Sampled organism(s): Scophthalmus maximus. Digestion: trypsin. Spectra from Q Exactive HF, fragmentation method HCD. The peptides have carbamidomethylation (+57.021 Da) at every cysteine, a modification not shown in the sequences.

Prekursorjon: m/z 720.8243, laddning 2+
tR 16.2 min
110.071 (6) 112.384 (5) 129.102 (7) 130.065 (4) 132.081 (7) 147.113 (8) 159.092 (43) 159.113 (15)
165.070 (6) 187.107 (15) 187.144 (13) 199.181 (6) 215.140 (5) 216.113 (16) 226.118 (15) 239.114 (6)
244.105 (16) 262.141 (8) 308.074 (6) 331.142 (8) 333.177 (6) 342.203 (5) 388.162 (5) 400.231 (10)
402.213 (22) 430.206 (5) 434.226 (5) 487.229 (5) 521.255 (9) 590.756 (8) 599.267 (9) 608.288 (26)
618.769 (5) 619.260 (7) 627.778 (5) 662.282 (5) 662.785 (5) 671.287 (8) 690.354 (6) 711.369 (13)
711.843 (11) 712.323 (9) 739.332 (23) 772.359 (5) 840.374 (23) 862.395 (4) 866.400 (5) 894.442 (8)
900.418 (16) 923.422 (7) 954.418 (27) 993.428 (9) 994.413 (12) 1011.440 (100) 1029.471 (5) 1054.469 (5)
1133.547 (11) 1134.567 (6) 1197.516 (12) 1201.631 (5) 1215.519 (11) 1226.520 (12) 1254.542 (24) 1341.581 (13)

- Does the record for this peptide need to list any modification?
  Modifications to report: none.

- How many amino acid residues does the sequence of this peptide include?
  Length: 14 residues.

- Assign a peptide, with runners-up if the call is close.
  VSGWGNTMSSTADK (very high)

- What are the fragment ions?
  147.113 is y(1), 262.141 is y(2), 333.177 is y(3), 434.226 is y(4), 521.255 is y(5), 608.288 is y(6), 739.332 is y(7), 840.374 is y(8), 954.418 is y(9), 1011.440 is y(10), 1197.516 is y(11), 599.267 is y(11) 2+, 1254.542 is y(12), 627.778 is y(12) 2+, 1341.581 is y(13), 671.287 is y(13) 2+, 187.107 is b(2), 430.206 is b(4), 487.229 is b(5), 129.102 is y(1)-H2O, 993.428 is y(10)-H2O, 994.413 is y(10)-NH3, 590.756 is y(11)-NH3 2+, 618.769 is y(12)-H2O 2+, 619.260 is y(12)-NH3 2+, 662.282 is y(13)-H2O 2+, 662.785 is y(13)-NH3 2+, 226.118 is b(3)-H2O, 159.113 is a(2), 402.213 is a(4), 216.113 is int(GW-CO), 244.105 is int(GW), 331.142 is int(SGW), 388.162 is int(SGWG), 159.092 is imm W
Likely also present: LLDAEGAEQDPAGR (2+, m/z 721.35): 342.203 is b(3), 400.231 is y(4), 772.359 is y(7), 900.418 is y(9), 1215.519 is y(12)